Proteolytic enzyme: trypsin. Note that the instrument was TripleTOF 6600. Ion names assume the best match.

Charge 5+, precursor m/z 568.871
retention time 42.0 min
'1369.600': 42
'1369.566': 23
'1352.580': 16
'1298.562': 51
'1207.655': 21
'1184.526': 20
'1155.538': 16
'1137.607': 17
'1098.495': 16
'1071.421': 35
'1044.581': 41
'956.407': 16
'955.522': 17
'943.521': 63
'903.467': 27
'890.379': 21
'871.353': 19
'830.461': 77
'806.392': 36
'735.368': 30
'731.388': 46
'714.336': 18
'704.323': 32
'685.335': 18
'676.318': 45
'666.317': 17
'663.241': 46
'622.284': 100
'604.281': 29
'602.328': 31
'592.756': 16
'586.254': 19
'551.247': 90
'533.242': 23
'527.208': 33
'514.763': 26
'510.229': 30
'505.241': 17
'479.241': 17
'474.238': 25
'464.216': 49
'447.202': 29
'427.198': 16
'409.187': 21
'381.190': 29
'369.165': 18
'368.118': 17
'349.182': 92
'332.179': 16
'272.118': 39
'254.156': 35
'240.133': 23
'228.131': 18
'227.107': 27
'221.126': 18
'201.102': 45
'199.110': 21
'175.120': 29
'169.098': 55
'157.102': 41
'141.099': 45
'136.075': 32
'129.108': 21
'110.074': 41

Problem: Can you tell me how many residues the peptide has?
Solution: 28 amino acid residues.

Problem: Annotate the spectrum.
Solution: 175.120 -> y1, 349.182 -> y3, 464.216 -> y4, 551.247 -> y5, 622.284 -> y6, 735.368 -> y7, 806.392 -> y8, 903.467 -> y9, 409.187 -> b4, 510.229 -> b5, 704.323 -> b7, 956.407 -> b9, 1071.421 -> b10, 1184.526 -> b11, 592.756 -> b11(2+), 1298.562 -> b12, 1369.600 -> b13, 533.242 -> y5-H2O, 604.281 -> y6-H2O, 479.241 -> y10-NH3(2+), 527.208 -> b10-H2O(2+), 1352.580 -> b13-NH3, 381.190 -> a4, 676.318 -> a7, 110.074 -> imm(H)

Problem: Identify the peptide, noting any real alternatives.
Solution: AEAHTGHHDDINAPELGTAPALASDSSR
Posterior probability: 0.99
Could also be: none

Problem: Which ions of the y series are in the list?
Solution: y1, y3, y4, y5, y6, y7, y8 and y9.